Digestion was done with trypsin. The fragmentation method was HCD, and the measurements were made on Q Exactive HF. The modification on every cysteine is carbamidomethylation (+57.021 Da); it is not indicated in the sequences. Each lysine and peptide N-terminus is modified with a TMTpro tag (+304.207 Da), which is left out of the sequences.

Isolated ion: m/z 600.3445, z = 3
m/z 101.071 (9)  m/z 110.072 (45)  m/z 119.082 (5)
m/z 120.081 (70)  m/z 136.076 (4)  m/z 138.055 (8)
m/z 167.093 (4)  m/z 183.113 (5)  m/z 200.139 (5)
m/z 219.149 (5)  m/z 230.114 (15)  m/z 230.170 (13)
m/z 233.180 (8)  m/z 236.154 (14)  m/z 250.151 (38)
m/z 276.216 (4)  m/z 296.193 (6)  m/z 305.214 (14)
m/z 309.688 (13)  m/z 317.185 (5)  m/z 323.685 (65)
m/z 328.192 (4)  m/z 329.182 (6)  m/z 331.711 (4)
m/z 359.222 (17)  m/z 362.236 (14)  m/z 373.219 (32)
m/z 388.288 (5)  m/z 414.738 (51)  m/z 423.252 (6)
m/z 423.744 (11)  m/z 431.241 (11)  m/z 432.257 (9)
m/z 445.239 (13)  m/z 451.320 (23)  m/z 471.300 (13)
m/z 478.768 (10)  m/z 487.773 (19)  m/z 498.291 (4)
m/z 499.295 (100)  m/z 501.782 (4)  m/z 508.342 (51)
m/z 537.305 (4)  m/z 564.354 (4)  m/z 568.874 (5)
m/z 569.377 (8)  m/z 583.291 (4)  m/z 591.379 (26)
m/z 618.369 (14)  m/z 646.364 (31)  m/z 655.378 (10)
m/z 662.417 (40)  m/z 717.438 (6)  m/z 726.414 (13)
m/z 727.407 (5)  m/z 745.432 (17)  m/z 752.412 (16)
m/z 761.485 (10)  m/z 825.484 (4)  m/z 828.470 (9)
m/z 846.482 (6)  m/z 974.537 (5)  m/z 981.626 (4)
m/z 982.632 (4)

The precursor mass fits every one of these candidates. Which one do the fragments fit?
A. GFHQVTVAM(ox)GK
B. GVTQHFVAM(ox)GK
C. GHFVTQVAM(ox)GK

C
The b and y ion matches total 12 for A, 10 for B and 18 for C.

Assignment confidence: 99%
Annotation: y1 451.320, y2 508.342, y3 655.378, y3++ 328.192, y4 726.414, y5 825.484, b1 362.236, b2 499.295, b2++ 250.151, b3 646.364, b3++ 323.685, b4 745.432, b4++ 373.219, b5 846.482, b5++ 423.744, b6 974.537, b6++ 487.773, b7++ 537.305, y3-CH4SO 591.379, y3-CH4SO++ 296.193, y4-CH4SO 662.417, y5-CH4SO 761.485, b5-H2O 828.470, b5-H2O++ 414.738, b6-H2O++ 478.768, a2 471.300, a3 618.369, a4 717.438, int. TQ 230.114, int. VTQ 329.182, imm(Q) 101.071, imm(H) 110.072, imm(F) 120.081, tag ion 305.214